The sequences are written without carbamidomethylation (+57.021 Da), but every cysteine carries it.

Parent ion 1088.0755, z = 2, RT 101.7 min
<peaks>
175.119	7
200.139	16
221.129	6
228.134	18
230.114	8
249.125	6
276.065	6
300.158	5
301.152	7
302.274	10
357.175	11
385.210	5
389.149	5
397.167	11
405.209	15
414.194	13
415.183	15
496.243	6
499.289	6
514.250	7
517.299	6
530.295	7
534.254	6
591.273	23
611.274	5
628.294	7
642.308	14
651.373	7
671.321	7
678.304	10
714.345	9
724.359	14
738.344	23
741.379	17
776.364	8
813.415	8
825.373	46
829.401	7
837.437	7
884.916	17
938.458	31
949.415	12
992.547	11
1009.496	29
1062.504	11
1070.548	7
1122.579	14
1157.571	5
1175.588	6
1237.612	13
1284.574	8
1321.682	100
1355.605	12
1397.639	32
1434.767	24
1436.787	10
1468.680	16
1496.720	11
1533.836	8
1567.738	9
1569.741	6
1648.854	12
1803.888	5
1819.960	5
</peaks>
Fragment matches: 651.373 y5, 992.547 y9, 1321.682 y12, 1434.767 y13, 228.134 b2, 628.294 b6, 741.379 b7, 496.243 b5-NH3, 724.359 b7-NH3, 837.437 b8-NH3, 200.139 a2
Leading candidate: NIDGLDILPTMGANVYDILK, probable
Monoisotopic mass: 2174.1293 Da; Matched intensity: 27%; Cleavages seen: 6 of 19; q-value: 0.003; Precursor neutral mass: 2174.136 Da; Residues whose order the peaks leave open: N1-I2, D3-D6, P9-M11, G12-V15, Y16-K20
Looks chimeric with: FTYDEPM(+15.99)RVEALTQAVCDLALSFGEGGGSK, 3+, precursor 1088.84. Ions: 249.125 b2, 405.209 y5, 534.254 y6, 591.273 y7, 738.344 y8, 825.373 y9, 938.458 y10, 1009.496 y11, 1122.579 y12, 1237.612 y13, 1397.639 y14, 1468.680 b12, 1567.738 y16

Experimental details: Proteins were subjected to digestion with trypsin. Setup: Q Exactive HF-X, HCD.